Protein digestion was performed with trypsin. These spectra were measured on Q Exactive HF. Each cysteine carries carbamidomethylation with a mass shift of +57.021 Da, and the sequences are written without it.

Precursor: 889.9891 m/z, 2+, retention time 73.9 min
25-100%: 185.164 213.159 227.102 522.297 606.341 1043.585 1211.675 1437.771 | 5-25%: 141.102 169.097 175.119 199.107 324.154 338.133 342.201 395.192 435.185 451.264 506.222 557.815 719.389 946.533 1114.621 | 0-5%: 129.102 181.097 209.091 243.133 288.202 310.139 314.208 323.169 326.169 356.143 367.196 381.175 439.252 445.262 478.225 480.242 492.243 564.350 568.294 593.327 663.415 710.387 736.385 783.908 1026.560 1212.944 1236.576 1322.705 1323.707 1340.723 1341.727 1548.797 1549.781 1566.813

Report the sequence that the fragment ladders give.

A precursor at m/z 889.9891 with charge 2+ means a neutral mass of 1777.964 Da.

Reading the y ions from the C-terminus, with water plus a proton (19.018) as the start:
y1 175.119: +156.101 = R
y2 288.202: +113.083 = L/I
y3 451.264: +163.062 = Y
y4 564.350: +113.086 = L/I
y5 663.415: +99.065 = V
y? 946.533: +283.118 = a gap that may be P + W (this step gives no order)
y? 1043.585: +97.052 = P
y? 1114.621: +71.036 = A
y? 1211.675: +97.054 = P
y? 1340.723: +129.048 = E
y? 1437.771: +97.048 = P
y? 1566.813: +129.042 = E
Interval from the last y ion to the full peptide (MH+): 212.16 = a gap that may be L/I + V (this step gives no order)

b-ion ladder, read starting at the N-terminus, from a single proton (1.007):
b2 213.159: +212.152 = a gap that may be L/I + V (this step gives no order)
b3 342.201: +129.042 = E
b4 439.252: +97.051 = P
b5 568.294: +129.042 = E
b7 736.385: +168.091 = a gap that may be A + P (this step gives no order)

Putting the steps together: {212.152}EPEPAP{283.118}VLYLR. This is not a full sequence. L stands for leucine or isoleucine, which have the same mass.

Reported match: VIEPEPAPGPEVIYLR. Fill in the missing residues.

VI weighs 212.152, for the gap of 212.152.
GPE weighs 283.117, for the gap of 283.118.
Whole peptide: calculated 1777.961 Da, measured 1777.964.

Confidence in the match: 99%
Peaks accounted for:
141.10 int(PA-CO)
169.10 int(PA)
175.12 y1
185.16 a2
199.11 int(EP-CO)
209.09 int(EP-H2O)
213.16 b2
227.10 int(EP)
243.13 int(IE)
288.20 y2
314.21 a3
323.17 int(PAPG)
324.15 int(PEP)
326.17 int(PEV)
338.13 int(EPE-H2O)
342.20 b3
356.14 int(EPE)
381.18 int(PGPE)
395.19 int(PEPA)
439.25 b4
451.26 y3
480.24 int(PGPEV)
492.24 int(PEPAP)
522.30 y9++
557.82 y10++
564.35 y4
568.29 b5
593.33 int(PGPEVI)
606.34 y11++
663.42 y5
710.39 y13-H2O++
719.39 y13++
736.39 b7
783.91 y14++
946.53 y8
1026.56 y9-NH3
1043.59 y9
1114.62 y10
1211.68 y11
1322.71 y12-H2O
1340.72 y12
1341.73 y12 iso1
1437.77 y13
1548.80 y14-H2O
1549.78 y14-NH3
1566.81 y14